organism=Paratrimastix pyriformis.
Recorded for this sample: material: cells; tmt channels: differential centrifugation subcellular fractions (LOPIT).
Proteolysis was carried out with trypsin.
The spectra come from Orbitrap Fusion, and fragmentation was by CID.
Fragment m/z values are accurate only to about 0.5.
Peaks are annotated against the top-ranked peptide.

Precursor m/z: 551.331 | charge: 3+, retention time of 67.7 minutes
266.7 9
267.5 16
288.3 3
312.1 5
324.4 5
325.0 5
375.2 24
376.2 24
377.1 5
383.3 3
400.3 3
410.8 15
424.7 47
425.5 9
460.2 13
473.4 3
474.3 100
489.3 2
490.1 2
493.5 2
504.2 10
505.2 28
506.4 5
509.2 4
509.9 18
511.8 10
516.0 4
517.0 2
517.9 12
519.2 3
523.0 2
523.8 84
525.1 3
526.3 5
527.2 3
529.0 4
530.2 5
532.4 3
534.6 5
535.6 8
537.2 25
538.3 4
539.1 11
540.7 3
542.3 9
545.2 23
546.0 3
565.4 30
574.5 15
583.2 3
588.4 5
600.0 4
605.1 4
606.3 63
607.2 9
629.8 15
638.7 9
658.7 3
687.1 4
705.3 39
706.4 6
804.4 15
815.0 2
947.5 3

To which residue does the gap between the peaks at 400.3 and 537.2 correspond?
For a gap of 136.9, the match is histidine (H), with residue mass 137.1.

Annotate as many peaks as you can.
376.2 (y1 +K(+229.16)), 505.2 (y2 +E), 606.3 (y3 +T), 705.3 (y4 +V), 804.4 (y5 +V), 509.9 (y7 2+ +DV), 400.3 (b2 +(+229.16)-AV), 537.2 (b3 +H), 375.2 (b5 2+ +PD), 424.7 (b6 2+ +V), 947.5 (b7 +V), 474.3 (b7 2+), 523.8 (b8 2+ +V), 574.5 (b9 2+ +T), 638.7 (b10 2+ +E), 565.4 (b9-H2O 2+), 629.8 (b10-H2O 2+), 545.2 (p-H2O 3+), 377.1 (y1 M+1), 506.4 (y2 M+1), 538.3 (b3 M+1), 607.2 (y3 M+1), 706.4 (y4 M+1)

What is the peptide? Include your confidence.
1. (+229.16)-AVHPDVVVTEK(+229.16) (99%)

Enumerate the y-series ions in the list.
y1, y2, y3, y4, y5 and y7.

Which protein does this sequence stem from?
T-complex protein 1 subunit gamma (PAPYR_254, A0ABQ8UV95), residues 295 to 305.

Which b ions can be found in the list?
b2, b3, b5, b6, b7, b8, b9 and b10.